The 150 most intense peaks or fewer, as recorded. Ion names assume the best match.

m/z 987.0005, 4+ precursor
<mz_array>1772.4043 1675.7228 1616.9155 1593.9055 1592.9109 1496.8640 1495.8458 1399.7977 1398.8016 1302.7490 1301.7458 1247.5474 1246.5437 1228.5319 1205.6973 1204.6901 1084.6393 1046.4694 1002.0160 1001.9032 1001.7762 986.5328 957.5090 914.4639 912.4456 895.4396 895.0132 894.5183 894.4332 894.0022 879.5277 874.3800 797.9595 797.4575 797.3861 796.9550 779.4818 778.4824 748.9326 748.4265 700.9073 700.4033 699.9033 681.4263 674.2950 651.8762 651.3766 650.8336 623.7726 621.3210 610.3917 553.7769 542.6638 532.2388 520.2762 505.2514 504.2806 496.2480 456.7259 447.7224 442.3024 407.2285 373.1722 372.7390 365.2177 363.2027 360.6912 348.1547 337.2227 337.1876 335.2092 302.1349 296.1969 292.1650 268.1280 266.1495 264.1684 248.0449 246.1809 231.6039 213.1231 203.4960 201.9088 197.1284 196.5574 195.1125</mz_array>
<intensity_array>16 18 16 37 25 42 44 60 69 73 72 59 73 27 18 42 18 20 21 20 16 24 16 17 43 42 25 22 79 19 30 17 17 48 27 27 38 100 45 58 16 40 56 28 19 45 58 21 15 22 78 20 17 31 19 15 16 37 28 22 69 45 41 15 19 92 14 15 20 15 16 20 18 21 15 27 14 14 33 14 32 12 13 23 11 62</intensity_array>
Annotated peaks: y2 +VK at 246.1809, y4 +PV at 442.3024, y6 +PA at 610.3917, y7 +A at 681.4263, y8 +P at 778.4824, y9 +T at 879.5277, y12 +PVE at 1204.6901, y13 +P at 1301.7458, y13^2+ at 651.3766, y14 +P at 1398.8016, y14^2+ at 699.9033, y15 +P at 1495.8458, y15^2+ at 748.4265, y16 +P at 1592.9109, y16^2+ at 796.9550, y18^2+ +PP at 894.0022, internal PPA at 266.1495, internal PPP at 292.1650, internal PVV at 296.1969, internal PAPA at 337.1876, internal PPPA at 363.2027, internal PAPV at 365.2177, internal PPPVE at 520.2762, internal PPPVET at 621.3210, y13^2+ 13C at 651.8762, y14^2+ 13C at 700.4033, y14^2+ 13C2 at 700.9073, y15^2+ 13C at 748.9326, y8 13C at 779.4818, y16^2+ 13C at 797.4575, y16^2+ 13C2 at 797.9595, y12 13C at 1205.6973, y13 13C at 1302.7490, y14 13C at 1399.7977, y16 13C at 1593.9055
First choice: [Acetyl]-MSGTAWANGTEVPPPAPSTYTPPPPPPPVETPAPAPVVK
Reliability: 90%
Precursor mass error: +0.6 ppm | Cleavages seen: 12 of 38 | Protein's organism: Chlorobaculum tepidum

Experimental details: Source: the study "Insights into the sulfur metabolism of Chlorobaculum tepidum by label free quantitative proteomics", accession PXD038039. Material from Chlorobaculum tepidum TLS was analysed. Sample conditions: material: whole cell lysate; time: 40 hours post incubation. The protease here was trypsin. The spectra were recorded with HCD fragmentation.